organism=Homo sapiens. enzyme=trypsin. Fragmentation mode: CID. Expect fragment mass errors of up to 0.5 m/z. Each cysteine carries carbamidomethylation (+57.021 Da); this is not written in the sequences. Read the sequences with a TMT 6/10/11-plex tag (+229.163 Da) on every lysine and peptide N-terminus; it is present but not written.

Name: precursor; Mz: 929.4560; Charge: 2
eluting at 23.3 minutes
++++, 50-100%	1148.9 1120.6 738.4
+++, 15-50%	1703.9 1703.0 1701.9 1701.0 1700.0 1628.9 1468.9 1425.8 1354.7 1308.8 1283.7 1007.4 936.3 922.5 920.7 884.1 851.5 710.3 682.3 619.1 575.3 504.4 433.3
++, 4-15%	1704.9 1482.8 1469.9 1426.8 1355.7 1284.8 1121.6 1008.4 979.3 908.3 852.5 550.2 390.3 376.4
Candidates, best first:
  CCCPEALYAAGK	99%
Backbone bonds with an ion: 10 of 11 | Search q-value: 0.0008 | Stretches of unproven order: P4-E5
Fragment ions: 1148.9: y_9, 738.4: y_5, 1120.6: b_7, 682.3: a_3, 1283.7: b_8, 575.3: y_4, 851.5: y_6, 710.3: b_3, 433.3: y_2, 1007.4: b_6, 1425.8: b_10, 504.4: y_3, 1354.7: b_9, 922.5: y_7, 1468.9: y_11, 920.7: precursor-H2O²⁺, 936.3: b_5, 1308.8: y_10, 390.3: b_1, 550.2: b_2, 1426.8: b_10 13C, 376.4: y_1, 1284.8: b_8 13C, 908.3: a_5, 1355.7: b_9 13C, 1469.9: y_11 13C, 1482.8: b_11, 1121.6: b_7 13C, 852.5: y_6 13C, 1008.4: b_6 13C